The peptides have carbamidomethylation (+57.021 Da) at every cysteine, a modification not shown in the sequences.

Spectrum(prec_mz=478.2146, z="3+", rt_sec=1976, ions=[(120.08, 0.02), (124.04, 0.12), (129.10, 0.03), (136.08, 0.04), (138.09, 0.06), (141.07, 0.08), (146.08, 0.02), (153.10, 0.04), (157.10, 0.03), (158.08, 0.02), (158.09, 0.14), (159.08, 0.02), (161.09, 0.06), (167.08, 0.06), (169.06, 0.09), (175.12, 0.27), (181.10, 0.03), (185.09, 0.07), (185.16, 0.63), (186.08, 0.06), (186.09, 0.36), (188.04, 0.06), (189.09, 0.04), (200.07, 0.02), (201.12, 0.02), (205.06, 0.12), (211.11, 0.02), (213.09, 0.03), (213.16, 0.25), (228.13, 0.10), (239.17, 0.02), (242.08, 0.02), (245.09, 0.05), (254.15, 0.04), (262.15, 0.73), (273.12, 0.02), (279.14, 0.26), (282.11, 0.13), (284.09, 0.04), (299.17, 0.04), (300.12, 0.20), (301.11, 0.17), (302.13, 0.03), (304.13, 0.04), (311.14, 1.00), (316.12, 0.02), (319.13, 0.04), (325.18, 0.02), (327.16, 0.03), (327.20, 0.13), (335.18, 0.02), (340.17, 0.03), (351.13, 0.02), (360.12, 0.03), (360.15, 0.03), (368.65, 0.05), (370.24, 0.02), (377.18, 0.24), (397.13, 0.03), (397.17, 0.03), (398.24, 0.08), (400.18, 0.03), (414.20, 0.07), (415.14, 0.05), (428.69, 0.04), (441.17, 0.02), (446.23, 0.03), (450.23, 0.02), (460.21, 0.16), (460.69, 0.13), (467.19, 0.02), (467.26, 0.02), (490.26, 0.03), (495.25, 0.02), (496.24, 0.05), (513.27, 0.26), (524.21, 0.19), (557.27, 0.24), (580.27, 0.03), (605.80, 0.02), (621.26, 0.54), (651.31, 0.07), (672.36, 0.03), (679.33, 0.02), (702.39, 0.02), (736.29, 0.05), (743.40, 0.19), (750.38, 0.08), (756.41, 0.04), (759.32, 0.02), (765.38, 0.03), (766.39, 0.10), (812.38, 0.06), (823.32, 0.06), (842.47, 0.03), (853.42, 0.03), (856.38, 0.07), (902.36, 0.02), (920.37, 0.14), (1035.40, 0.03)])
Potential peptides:
  VLNADPSDPM[+15.9949]N[+0.9840]SR: secure
Monoisotopic mass: 1431.6300 Da; Mass error: -5.6 ppm; Explained intensity: 77%; Bonds covered: 11 of 12; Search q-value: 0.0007; Taxon: Nitrososphaera viennensis; Precursor neutral mass: 1431.622 Da; Stretches of unproven order: V1-L2
Peak annotations: {"157.10": "PS-CO internal", "158.09": "y1-NH3", "167.08": "PS-H2O internal", "175.12": "y1", "185.09": "PS internal", "185.16": "a2", "186.09": "NA internal", "213.09": "DP internal", "213.16": "b2", "228.13": "LN internal", "245.09": "PM[+15.9949] internal", "262.15": "y2", "279.14": "y5-CH4SO²⁺", "282.11": "DPS-H2O internal", "299.17": "LNA internal", "300.12": "DPS internal", "301.11": "NAD internal", "302.13": "y5-H2O²⁺", "311.14": "y5²⁺", "327.20": "b3", "360.12": "DPM[+15.9949] internal", "360.15": "y3-NH3", "368.65": "y6²⁺", "370.24": "a4", "377.18": "y3", "397.17": "PSDP internal", "398.24": "b4", "414.20": "LNAD internal", "415.14": "DPSD internal", "428.69": "y8-CH4SO²⁺", "460.21": "y4-CH4SO", "460.69": "y8²⁺", "495.25": "b5-H2O", "496.24": "b5-NH3", "513.27": "b5", "524.21": "y4", "557.27": "y5-CH4SO", "621.26": "y5", "679.33": "b7-H2O", "736.29": "y6", "759.32": "y7-CH4SO", "812.38": "b8", "823.32": "y7", "856.38": "y8-CH4SO", "902.36": "y8-H2O", "920.37": "y8", "1035.40": "y9"}

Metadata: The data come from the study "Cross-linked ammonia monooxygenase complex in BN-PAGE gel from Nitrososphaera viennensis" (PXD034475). The origin of the sample is Nitrososphaera viennensis EN76. Sample details: strain: EN76; material: membrane protein complex (ammonia monooxygenase band); treatment: DSSO cross-linking; medium: freshwater medium with ammonium chloride and pyruvate, continuous culture; extract: DDM membrane extract, BN-PAGE band 7. The sample was digested using trypsin. Spectra were acquired by HCD fragmentation; the instrument was Q Exactive HF.